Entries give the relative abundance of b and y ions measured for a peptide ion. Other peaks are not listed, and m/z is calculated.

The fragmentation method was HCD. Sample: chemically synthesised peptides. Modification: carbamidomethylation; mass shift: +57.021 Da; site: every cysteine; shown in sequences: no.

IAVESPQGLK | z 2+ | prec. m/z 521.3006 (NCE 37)
147.113[0.12] <y1>; 185.128[1.00] <b2>; 260.197[0.04] <y2>; 284.197[0.06] <b3>; 317.218[0.31] <y3>
445.277[0.08] <y4>; 542.330[0.90] <y5>; 629.362[0.86] <y6>; 758.404[0.78] <y7>; 782.404[0.02] <b8>
857.473[0.75] <y8>; 928.510[0.57] <y9>

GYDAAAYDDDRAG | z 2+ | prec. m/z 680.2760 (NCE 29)
221.092[0.38] <b2>; 303.178[0.19] <y3>; 336.119[0.96] <b3>; 406.164[0.02] <y7++>; 407.156[0.33] <b4>
418.204[0.32] <y4>; 478.193[0.20] <b5>; 533.231[0.23] <y5>; 549.230[0.12] <b6>; 648.258[0.43] <y6>
712.294[0.02] <b7>; 811.322[0.86] <y7>; 882.359[1.00] <y8>; 953.396[0.63] <y9>; 1024.433[0.23] <y10>
1139.460[0.22] <y11>

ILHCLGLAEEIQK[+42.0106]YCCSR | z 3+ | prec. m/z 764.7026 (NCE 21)
175.119[0.03] <y1>; 262.151[0.06] <y2>; 373.141[0.05] <y5++>; 422.182[0.14] <y3>; 439.749[0.02] <b8++>
458.194[0.12] <y6++>; 504.271[0.06] <b9++>; 522.224[0.21] <y7++>; 568.792[0.38] <b10++>; 578.766[0.13] <y8++>
582.212[0.30] <y4>; 625.334[0.14] <b11++>; 689.363[1.00] <b12++>; 707.808[0.02] <y10++>; 743.327[0.02] <y11++>
745.276[0.58] <y5>; 774.416[0.43] <b13++>; 807.455[0.09] <b7>; 855.948[0.10] <b14++>; 878.492[0.09] <b8>
915.381[0.37] <y6>; 935.963[0.06] <b15++>; 1007.534[0.08] <b9>; 1043.440[0.50] <y7>; 1136.577[0.33] <b10>
1156.524[0.08] <y8>; 1249.661[0.12] <b11>; 1377.719[0.05] <b12>

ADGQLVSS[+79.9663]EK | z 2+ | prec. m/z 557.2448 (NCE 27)
147.113[0.10] <y1>; 187.071[0.38] <b2>; 244.093[0.10] <b3>; 276.155[0.10] <y2>; 372.151[0.29] <b4>
443.154[0.14] <y3>; 464.213[0.09] <y8++>; 485.235[0.25] <b5>; 530.186[0.49] <y4>; 584.304[0.17] <b6>
629.254[0.87] <y5>; 742.338[1.00] <y6>; 870.397[0.04] <y7>; 927.418[0.46] <y8>; 1042.445[0.08] <y9>

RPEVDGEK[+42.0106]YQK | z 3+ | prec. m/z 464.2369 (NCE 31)
147.113[0.28] <y1>; 254.161[0.48] <b2>; 275.171[0.14] <y2>; 299.153[0.02] <b5++>; 304.674[0.08] <y4++>
383.204[1.00] <b3>; 397.706[0.02] <y6++>; 438.235[0.45] <y3>; 477.238[0.02] <b8++>; 482.272[0.39] <b4>
597.299[0.41] <b5>; 608.340[0.54] <y4>; 654.321[0.30] <b6>; 737.383[0.10] <y5>; 783.363[0.22] <b7>
794.404[0.19] <y6>; 909.431[0.13] <y7>; 953.469[0.08] <b8>; 1116.532[0.02] <b9>

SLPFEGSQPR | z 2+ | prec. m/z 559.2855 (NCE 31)
201.123[0.06] <b2>; 272.172[0.06] <y2>; 400.230[0.02] <y3>; 410.701[0.02] <y7++>; 459.227[1.00] <y8++>
487.262[0.04] <y4>; 544.284[0.31] <y5>; 673.326[0.62] <y6>; 820.395[0.45] <y7>; 917.448[0.40] <y8>

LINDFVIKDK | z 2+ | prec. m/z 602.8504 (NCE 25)
147.113[0.09] <y1>; 227.175[0.41] <b2>; 262.140[0.09] <y2>; 341.218[0.07] <b3>; 390.235[0.14] <y3>
432.745[0.01] <y7++>; 456.245[0.10] <b4>; 489.766[0.46] <y8++>; 503.319[0.12] <y4>; 546.308[0.27] <y9++>
702.382[0.08] <b6>; 749.456[0.22] <y6>; 815.466[0.03] <b7>; 864.483[0.17] <y7>; 978.525[1.00] <y8>
1058.588[0.07] <b9>; 1091.609[0.05] <y9>

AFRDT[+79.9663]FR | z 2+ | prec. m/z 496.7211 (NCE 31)
175.119[0.93] <y1>; 219.113[0.11] <b2>; 322.187[1.00] <y2>; 375.214[0.12] <b3>; 490.241[0.52] <b4>

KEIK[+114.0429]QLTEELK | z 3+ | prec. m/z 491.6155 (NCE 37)
147.113[0.75] <y1>; 258.145[0.24] <b2>; 260.197[0.73] <y2>; 307.187[0.06] <b4++>; 371.229[0.86] <b3>
389.239[0.33] <y3>; 518.282[0.33] <y4>; 613.367[0.18] <b4>; 619.330[1.00] <y5>; 732.414[0.39] <y6>
741.425[0.22] <b5>; 860.472[0.16] <y7>

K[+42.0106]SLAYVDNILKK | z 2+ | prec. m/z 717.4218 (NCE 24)
147.113[0.15] <y1>; 258.145[0.38] <b2>; 275.208[0.17] <y2>; 371.229[0.51] <b3>; 388.292[0.10] <y3>
442.266[0.33] <b4>; 588.853[0.27] <y10++>; 605.329[0.13] <b5>; 615.419[0.22] <y5>; 632.369[0.08] <y11++>
704.398[0.07] <b6>; 730.446[0.29] <y6>; 819.425[0.14] <b7>; 829.514[0.55] <y7>; 992.578[1.00] <y8>
1046.552[0.09] <b9>; 1063.615[0.76] <y9>; 1159.636[0.12] <b10>; 1176.699[0.59] <y10>; 1263.731[0.24] <y11>
1287.731[0.09] <b11>